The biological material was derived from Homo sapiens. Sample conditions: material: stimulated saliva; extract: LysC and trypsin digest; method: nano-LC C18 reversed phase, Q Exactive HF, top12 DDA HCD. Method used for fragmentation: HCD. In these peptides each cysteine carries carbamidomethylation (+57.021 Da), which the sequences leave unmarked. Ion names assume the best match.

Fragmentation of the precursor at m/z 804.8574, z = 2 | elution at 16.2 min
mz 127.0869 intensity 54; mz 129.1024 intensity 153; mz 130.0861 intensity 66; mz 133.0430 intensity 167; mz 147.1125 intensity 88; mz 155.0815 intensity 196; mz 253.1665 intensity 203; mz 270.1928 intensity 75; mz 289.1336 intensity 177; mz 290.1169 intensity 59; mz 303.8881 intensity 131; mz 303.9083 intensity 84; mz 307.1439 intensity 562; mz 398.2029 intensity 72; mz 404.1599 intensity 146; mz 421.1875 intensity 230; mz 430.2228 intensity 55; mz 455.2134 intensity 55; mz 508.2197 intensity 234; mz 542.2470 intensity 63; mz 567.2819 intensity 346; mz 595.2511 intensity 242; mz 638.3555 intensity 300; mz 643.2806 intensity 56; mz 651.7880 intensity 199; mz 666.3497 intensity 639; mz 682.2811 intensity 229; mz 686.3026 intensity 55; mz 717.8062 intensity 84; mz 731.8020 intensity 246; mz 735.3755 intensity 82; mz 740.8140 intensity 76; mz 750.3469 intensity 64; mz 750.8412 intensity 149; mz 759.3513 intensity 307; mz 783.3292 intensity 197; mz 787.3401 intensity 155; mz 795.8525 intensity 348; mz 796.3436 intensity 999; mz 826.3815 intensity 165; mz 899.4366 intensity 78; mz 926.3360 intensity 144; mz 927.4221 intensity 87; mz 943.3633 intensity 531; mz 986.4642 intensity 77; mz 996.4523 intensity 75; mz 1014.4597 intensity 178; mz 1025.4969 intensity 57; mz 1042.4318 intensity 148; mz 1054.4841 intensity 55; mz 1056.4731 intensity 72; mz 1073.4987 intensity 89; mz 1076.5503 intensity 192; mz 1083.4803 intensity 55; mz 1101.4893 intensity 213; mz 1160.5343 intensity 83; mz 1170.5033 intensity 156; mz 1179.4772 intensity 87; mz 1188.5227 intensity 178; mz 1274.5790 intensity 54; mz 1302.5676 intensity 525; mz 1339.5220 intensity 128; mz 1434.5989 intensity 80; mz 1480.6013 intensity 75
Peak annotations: 147.1125 y1 +K | 307.1439 y2 +C | 421.1875 y3 +N | 508.2197 y4 +S | 595.2511 y5 +S | 682.2811 y6 +S | 783.3292 y7 +T | 943.3633 y8 +C | 1042.4318 y9 +V | 1179.4772 y10 +H | 1339.5220 y11 +C | 270.1928 b2 +LR | 430.2228 b3 +C | 567.2819 b4 +H | 666.3497 b5 +V | 826.3815 b6 +C | 927.4221 b7 +T | 1014.4597 b8 +S | 1101.4893 b9 +S | 1188.5227 b10 +S | 1302.5676 b11 +N | 651.7880 b11++ | 731.8020 b12++ +C | 129.1024 y1-H2O | 130.0861 y1-NH3 | 289.1336 y2-H2O | 290.1169 y2-NH3 | 404.1599 y3-NH3 | 926.3360 y8-NH3 | 253.1665 b2-NH3 | 455.2134 b7-H2O++ | 996.4523 b8-H2O | 1083.4803 b9-H2O | 542.2470 b9-H2O++ | 1170.5033 b10-H2O | 643.2806 b11-NH3++ | 638.3555 a5 | 899.4366 a7 | 986.4642 a8 | 1073.4987 a9 | 1160.5343 a10 | 1274.5790 a11 | 795.8525 precursor-H2O++ | 796.3436 precursor-NH3++ | 133.0430 immonium C(cam)
Shortlist:
* LRCHVCTSSSNCK: 99%
Modifications: only the fixed ones; Chemical formula: C61H105N23O22S3; Error: +2.2 ppm; Neutral mass: 1607.700 Da; Residues the ladder does not order: L1-R2